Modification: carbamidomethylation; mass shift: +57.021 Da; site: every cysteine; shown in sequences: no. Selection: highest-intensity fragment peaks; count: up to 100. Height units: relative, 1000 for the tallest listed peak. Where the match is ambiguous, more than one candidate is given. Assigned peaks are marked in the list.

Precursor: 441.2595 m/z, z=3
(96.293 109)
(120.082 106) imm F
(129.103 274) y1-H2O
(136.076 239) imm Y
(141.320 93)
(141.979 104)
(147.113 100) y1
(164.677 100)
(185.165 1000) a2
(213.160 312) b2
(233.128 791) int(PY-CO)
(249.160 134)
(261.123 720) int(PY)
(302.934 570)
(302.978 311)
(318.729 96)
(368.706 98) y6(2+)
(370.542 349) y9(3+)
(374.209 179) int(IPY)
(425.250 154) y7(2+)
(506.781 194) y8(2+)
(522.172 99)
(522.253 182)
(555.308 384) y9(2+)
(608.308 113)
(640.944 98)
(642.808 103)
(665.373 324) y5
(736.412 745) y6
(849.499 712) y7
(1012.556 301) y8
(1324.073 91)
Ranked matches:
1) VIPYIASQFRK (confidence 0.99)
Intensity explained: 76%; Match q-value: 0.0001; Organism: Homo sapiens; Measured neutral mass: 1320.757 Da; Order not fixed by the main ion series: V1-I2, S7-R10

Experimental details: Organism of origin: Homo sapiens. Recorded for this sample: strain: HEK293; material: cells; extract: FLAG immunoprecipitation. Proteins were cut into peptides with trypsin. Acquired on Q Exactive HF with HCD.